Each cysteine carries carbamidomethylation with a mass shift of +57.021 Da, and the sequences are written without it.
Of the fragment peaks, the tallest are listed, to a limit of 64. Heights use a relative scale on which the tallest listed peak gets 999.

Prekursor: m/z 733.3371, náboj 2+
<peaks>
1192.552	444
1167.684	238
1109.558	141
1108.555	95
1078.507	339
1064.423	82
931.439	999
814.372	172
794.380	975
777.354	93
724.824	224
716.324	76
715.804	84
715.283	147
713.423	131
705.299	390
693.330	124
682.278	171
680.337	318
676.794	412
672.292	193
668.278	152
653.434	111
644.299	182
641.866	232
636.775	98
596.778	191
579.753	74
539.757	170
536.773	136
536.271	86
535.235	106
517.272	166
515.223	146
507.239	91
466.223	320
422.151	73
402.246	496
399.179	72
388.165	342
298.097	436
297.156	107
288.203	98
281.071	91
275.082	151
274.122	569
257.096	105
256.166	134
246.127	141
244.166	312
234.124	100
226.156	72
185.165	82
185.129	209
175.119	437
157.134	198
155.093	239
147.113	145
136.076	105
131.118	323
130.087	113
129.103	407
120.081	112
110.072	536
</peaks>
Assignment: LCNFHNYDNLR, probability 99%
Formula: C63H92N20O19S; From protein: Glutaminase kidney isoform, mitochondrial (GLS, O94925); Protein's organism: Homo sapiens; Observed mass: 1464.660 Da; Order not fixed by the main ion series: none
Matched peaks:
110.072  H immonium
120.081  F immonium
136.076  Y immonium
175.119  y1
246.127  a2
274.122  b2
275.082  int CN
288.203  y2
388.165  b3
399.179  int NFH
402.246  y3
422.151  int CNF
466.223  y7^2
507.239  a4
517.272  y4
535.235  b4
539.757  y8^2
596.778  y9^2
644.299  a5
668.278  y10-NH3^2
672.292  b5
676.794  y10^2
680.337  y5
724.824  p-NH3^2
777.354  y6-NH3
794.380  y6
931.439  y7
1064.423  b8
1078.507  y8
1192.552  y9

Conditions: Organism: Homo sapiens. Recorded for this sample: material: kidney tissue; method: LC-MS/MS, Q Exactive HF. Peptide fragmentation: HCD.